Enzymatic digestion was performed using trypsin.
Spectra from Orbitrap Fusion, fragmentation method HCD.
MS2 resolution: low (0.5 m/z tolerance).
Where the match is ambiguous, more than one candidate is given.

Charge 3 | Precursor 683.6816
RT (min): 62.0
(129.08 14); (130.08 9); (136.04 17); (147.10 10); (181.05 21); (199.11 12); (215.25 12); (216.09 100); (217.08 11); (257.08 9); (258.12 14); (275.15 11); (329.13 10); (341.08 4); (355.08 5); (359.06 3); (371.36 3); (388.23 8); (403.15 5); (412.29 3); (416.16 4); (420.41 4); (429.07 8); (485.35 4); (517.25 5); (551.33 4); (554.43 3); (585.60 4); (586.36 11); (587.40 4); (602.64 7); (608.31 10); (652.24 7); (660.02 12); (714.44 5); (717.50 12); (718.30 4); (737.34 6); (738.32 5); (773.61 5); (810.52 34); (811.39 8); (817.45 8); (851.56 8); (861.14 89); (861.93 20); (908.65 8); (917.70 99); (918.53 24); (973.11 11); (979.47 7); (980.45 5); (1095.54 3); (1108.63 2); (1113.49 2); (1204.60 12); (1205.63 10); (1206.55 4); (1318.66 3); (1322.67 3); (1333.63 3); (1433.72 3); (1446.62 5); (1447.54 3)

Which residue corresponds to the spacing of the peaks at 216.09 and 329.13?
The gap is 113.04, which matches leucine or isoleucine (L/I), residue mass 113.08.

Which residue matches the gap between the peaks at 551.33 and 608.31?
Observed difference: 56.98. Matching residue: glycine (G). Residue mass: 57.02.

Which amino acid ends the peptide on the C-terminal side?
Lysine, i.e. K.

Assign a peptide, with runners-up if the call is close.
SQITWDNPKELEGYIQK
Reliability: 99%
Not ruled out: none in contention

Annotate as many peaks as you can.
129.08 -> y(1)-H2O; 136.04 -> Imm-Y; 147.10 -> y(1); 199.11 -> b(2)-NH3; 216.09 -> b(2); 257.08 -> y(2)-H2O; 258.12 -> y(2)-NH3; 275.15 -> y(2); 329.13 -> b(3); 388.23 -> y(3); 412.29 -> b(4)-H2O; 551.33 -> y(4); 554.43 -> y(9)++; 608.31 -> y(5); 660.02 -> y(11)++; 717.50 -> y(12)++; 737.34 -> y(6); 810.52 -> y(13)++; 817.45 -> a(7); 861.14 -> y(14)++; 908.65 -> y(15)-H2O++; 917.70 -> y(15)++; 979.47 -> y(8); 980.45 -> y(8) isotope; 1204.60 -> y(10); 1205.63 -> y(10) isotope; 1318.66 -> y(11); 1433.72 -> y(12)

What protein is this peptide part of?
Cytoplasmic dynein 2 heavy chain 1 (DYNC2H1, Q8NCM8), residues 661 to 677.